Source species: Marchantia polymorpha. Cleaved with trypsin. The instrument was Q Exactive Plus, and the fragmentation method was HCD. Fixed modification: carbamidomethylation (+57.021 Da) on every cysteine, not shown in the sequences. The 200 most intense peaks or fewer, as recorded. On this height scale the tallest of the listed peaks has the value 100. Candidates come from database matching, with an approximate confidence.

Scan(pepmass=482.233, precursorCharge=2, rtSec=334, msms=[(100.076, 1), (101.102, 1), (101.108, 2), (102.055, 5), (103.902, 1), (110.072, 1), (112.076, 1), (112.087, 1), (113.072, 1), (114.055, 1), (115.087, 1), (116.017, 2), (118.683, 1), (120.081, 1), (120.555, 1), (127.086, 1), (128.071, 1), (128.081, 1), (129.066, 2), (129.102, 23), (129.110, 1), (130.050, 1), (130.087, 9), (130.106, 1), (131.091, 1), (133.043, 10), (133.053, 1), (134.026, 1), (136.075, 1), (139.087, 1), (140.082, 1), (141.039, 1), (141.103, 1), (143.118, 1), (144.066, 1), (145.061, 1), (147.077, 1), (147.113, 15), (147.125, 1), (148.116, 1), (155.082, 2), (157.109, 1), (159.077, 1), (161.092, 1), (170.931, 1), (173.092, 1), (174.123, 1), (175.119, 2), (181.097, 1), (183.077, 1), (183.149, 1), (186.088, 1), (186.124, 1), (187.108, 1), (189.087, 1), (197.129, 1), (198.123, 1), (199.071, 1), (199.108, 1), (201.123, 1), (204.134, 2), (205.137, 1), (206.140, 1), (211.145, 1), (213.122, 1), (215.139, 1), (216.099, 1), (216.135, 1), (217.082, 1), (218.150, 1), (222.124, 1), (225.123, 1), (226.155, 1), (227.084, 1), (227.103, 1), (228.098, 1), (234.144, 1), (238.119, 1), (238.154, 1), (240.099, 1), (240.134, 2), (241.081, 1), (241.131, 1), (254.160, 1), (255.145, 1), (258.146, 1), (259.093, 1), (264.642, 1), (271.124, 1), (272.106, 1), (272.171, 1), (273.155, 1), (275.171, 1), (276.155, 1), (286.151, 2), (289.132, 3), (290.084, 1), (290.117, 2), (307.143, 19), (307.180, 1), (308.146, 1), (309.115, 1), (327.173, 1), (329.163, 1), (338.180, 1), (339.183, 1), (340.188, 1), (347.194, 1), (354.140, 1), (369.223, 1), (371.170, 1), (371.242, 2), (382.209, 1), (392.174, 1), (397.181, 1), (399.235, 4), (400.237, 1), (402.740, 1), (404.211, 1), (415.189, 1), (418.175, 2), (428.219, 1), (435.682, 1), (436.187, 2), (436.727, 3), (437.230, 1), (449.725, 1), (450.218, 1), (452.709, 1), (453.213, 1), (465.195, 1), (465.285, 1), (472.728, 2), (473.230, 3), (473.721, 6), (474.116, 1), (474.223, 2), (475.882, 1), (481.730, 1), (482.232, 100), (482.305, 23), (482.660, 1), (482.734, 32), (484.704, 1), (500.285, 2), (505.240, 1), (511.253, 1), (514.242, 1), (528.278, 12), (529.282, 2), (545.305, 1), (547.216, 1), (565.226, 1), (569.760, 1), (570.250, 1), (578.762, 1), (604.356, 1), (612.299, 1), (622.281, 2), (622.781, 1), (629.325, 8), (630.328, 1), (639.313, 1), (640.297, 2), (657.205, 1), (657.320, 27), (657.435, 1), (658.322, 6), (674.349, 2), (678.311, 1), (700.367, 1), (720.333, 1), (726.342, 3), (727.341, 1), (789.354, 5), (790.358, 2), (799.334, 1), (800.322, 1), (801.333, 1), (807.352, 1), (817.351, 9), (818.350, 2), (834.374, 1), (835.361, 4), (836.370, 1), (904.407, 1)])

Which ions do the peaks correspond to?
147.113	y1
307.143	y2
436.187	y3
565.226	y4
678.311	y5
807.352	y6
286.151	b2
399.235	b3
528.278	b4
264.642	b4^2
657.320	b5
329.163	b5^2
817.351	b6
129.102	y1-H2O
130.087	y1-NH3
289.132	y2-H2O
290.117	y2-NH3
418.175	y3-H2O
547.216	y4-H2O
382.209	b3-NH3
511.253	b4-NH3
639.313	b5-H2O
640.297	b5-NH3
799.334	b6-H2O
800.322	b6-NH3
371.242	a3
500.285	a4
629.325	a5
789.354	a6
473.230	precursor-H2O^2
473.721	precursor-NH3^2
482.232	precursor^2
241.081	internal-EE-H2O
259.093	internal-EE
101.108	Imm-K
102.055	Imm-E
112.087	Imm-R-NH3
133.043	Imm-C(cam)
131.091	y1-NH3+i
148.116	y1+i
308.146	y2+i
400.237	b3+i
474.223	precursor-NH3^2+i
482.734	precursor^2+i
529.282	b4+i
630.328	a5+i
658.322	b5+i
790.358	a6+i
801.333	b6-NH3+i
818.350	b6+i

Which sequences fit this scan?
REIEECK
Match confidence: confident

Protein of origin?
Ribulose bisphosphate carboxylase small subunit domain-containing protein (Mp_4g06040, A0AAF6B6U5), residues 143 to 149 (other genes whose proteins hold it: 1).

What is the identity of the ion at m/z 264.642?
m/z 264.642 is due to b4^2, that is, the first 4 residues (REIE), charge 2+.